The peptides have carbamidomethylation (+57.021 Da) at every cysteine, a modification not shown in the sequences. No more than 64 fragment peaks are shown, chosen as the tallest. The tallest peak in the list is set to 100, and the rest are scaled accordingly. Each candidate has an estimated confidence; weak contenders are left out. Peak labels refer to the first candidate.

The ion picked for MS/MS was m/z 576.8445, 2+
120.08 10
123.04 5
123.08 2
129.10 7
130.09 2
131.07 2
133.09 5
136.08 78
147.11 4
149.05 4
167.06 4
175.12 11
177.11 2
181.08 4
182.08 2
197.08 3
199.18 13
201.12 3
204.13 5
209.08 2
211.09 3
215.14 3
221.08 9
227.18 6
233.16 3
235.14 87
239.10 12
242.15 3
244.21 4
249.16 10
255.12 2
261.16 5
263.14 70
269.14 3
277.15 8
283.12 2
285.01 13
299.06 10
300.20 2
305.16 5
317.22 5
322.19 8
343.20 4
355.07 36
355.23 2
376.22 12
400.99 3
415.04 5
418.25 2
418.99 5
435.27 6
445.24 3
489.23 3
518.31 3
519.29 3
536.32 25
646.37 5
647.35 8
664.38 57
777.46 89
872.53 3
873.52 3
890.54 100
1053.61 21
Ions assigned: 120.08: F immonium | 136.08: Y immonium | 175.12: y1 | 199.18: internal LL-28 | 215.14: internal TL | 227.18: internal LL | 233.16: internal LF-28 | 235.14: a2 | 242.15: internal LQ | 249.16: internal YL-28 | 261.16: internal LF | 263.14: b2 | 277.15: internal YL | 305.16: y2-17 | 322.19: y2 | 343.20: internal LQT | 355.23: internal LLQ | 376.22: b3 | 418.25: y3-17 | 435.27: y3 | 518.31: y4-18 | 519.29: y4-17 | 536.32: y4 | 646.37: y5-18 | 647.35: y5-17 | 664.38: y5 | 777.46: y6 | 872.53: y7-18 | 873.52: y7-17 | 890.54: y7 | 1053.61: y8
Potential peptides:
* VYLLQTLFR - 0.99
Molecular formula: C56H89N13O13 | Calculated mass: 1151.6703 Da | Matched intensity: 79% | Protein: HEAT repeat domain containing protein (EHI_151640, C4LSK5) | Protein's organism: Entamoeba histolytica | Measured neutral mass: 1151.674 Da

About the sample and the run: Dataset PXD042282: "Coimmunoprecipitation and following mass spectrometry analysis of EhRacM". The biological source of the sample is Entamoeba histolytica HM-1:IMSS. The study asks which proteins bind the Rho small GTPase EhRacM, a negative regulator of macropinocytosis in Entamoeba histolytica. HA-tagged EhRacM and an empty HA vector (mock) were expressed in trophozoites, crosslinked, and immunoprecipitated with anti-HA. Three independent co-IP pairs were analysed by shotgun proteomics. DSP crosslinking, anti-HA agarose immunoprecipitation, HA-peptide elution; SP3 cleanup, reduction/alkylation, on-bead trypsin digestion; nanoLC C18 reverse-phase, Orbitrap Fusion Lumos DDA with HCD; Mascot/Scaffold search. Proteins were digested with trypsin. Recorded on Orbitrap Fusion Lumos.